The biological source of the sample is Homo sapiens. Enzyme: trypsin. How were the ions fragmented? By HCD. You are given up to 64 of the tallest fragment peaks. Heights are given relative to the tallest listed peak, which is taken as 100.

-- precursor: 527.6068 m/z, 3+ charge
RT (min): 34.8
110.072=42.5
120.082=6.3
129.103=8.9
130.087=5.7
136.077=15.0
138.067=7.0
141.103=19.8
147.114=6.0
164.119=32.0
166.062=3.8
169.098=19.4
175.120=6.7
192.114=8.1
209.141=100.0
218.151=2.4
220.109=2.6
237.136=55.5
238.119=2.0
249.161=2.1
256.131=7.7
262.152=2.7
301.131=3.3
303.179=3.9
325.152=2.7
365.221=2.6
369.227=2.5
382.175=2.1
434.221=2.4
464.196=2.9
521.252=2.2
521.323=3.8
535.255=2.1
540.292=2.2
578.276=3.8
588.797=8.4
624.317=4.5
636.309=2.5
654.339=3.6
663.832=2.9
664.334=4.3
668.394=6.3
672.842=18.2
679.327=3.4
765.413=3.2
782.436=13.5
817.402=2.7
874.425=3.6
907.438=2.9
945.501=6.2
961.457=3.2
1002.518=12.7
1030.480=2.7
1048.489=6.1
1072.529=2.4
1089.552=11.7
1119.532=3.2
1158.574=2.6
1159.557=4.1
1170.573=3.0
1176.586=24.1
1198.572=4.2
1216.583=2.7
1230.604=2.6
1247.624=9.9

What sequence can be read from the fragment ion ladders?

Given a precursor m/z of 527.6068 and a charge of 3+, the neutral mass equals 1579.799 Da.

Here is the y series, read from the C-terminus and starting from water plus a proton (19.018):
y1 147.114: +128.096 = K
y2 218.151: +71.037 = A
y3 365.221: +147.070 = F
y4 521.323: +156.102 = R
y5 668.394: +147.071 = F
y6 782.436: +114.042 = N
y7 945.501: +163.065 = Y
y8 1002.518: +57.017 = G
y9 1089.552: +87.034 = S
y10 1176.586: +87.034 = S
y11 1247.624: +71.038 = A
Delta mass, final y ion to intact peptide (MH+): 333.18 = residues not identified by this step

The b-ion series, read from the N-terminus, with a start of 1.007 (one proton):
b2 237.136: +236.129 = a mass that would fit H + V
b? 636.309: +399.173 = residues not identified by this step
b? 1216.583: +580.274 = residues not identified by this step
Delta (MH+ - H2O - last b): 346.21 = residues not identified by this step

Joining the ladders at b 237.136 and y 1247.624: 97.05 = P

From these steps alone: [gap 236.129]PASSGYNFRFAK.

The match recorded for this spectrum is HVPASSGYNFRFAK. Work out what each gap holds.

236.129 = HV (calculated 236.127)
Its calculated mass is 1579.790 Da, and the precursor gives 1579.799.

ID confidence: 99%
Marked peaks: y1 at 147.114, y2 at 218.151, y3 at 365.221, y4 at 521.323, y5 at 668.394, y6 at 782.436, y7 at 945.501, y8 at 1002.518, y9 at 1089.552, y10 at 1176.586, y10^2 at 588.797, y11 at 1247.624, y11^2 at 624.317, y12^2 at 672.842, b2 at 237.136, b7 at 636.309, b11 at 1216.583, y1-18 at 129.103, y1-17 at 130.087, y6-17 at 765.413, y9-17 at 1072.529, y10-18 at 1158.574, y10-17 at 1159.557, y11-17 at 1230.604, y12-18^2 at 663.832, y12-17^2 at 664.334, b11-18 at 1198.572, a2 at 209.141, int PA-28 at 141.103, int PA at 169.098, int PAS-18 at 238.119, int PAS at 256.131, immonium H at 110.072, immonium F at 120.082, immonium Y at 136.077